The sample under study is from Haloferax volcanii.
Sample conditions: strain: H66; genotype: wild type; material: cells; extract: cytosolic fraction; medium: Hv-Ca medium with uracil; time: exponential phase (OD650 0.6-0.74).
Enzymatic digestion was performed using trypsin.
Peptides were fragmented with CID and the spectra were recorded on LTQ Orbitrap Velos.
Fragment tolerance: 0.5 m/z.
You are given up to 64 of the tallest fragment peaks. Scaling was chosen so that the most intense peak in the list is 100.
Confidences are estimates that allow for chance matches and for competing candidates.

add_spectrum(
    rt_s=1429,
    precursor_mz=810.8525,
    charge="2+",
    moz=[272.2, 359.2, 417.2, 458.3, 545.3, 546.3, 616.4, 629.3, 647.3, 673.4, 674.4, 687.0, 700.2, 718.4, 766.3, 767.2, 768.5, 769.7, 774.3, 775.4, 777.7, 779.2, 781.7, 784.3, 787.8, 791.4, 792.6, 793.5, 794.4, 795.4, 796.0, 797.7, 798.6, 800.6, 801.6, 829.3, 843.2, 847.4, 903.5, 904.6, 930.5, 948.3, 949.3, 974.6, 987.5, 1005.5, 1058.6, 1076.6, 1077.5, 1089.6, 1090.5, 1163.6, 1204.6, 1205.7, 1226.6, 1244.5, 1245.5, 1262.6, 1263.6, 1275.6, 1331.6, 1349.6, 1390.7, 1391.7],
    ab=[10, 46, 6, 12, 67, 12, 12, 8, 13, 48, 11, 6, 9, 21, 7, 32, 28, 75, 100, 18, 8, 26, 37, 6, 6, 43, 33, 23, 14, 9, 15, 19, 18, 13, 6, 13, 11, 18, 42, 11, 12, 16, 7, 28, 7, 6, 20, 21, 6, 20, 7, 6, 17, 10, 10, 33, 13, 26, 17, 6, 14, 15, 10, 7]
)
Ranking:
#1 TEDADDAETGASVSPR - 0.99
Chemical formula: C63H101N19O31
Precursor error: -0.4 ppm
Bonds covered: 13 of 15
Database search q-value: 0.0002
Observed mass: 1619.690 Da
Ion assignments:
| m/z | ion |
|---|---|
| 272.2 | y2 |
| 359.2 | y3 |
| 417.2 | b4 |
| 458.3 | y4 |
| 545.3 | y5 |
| 546.3 | y5 iso1 |
| 616.4 | y6 |
| 629.3 | b6-H2O |
| 647.3 | b6 |
| 673.4 | y7 |
| 674.4 | y7 iso1 |
| 687.0 | y14-H2O++ |
| 718.4 | b7 |
| 774.3 | y8 |
| 775.4 | y8 iso1 |
| 829.3 | b8-H2O |
| 847.4 | b8 |
| 903.5 | y9 |
| 904.6 | y9 iso1 |
| 930.5 | b9-H2O |
| 948.3 | b9 |
| 949.3 | b9 iso1 |
| 974.6 | y10 |
| 987.5 | b10-H2O |
| 1005.5 | b10 |
| 1076.6 | b11 |
| 1077.5 | b11 iso1 |
| 1089.6 | y11 |
| 1090.5 | y11 iso1 |
| 1163.6 | b12 |
| 1204.6 | y12 |
| 1205.7 | y12 iso1 |
| 1244.5 | b13-H2O |
| 1245.5 | b13-H2O iso1 |
| 1262.6 | b13 |
| 1263.6 | b13 iso1 |
| 1275.6 | y13 |
| 1331.6 | b14-H2O |
| 1349.6 | b14 |
| 1390.7 | y14 |
| 1391.7 | y14 iso1 |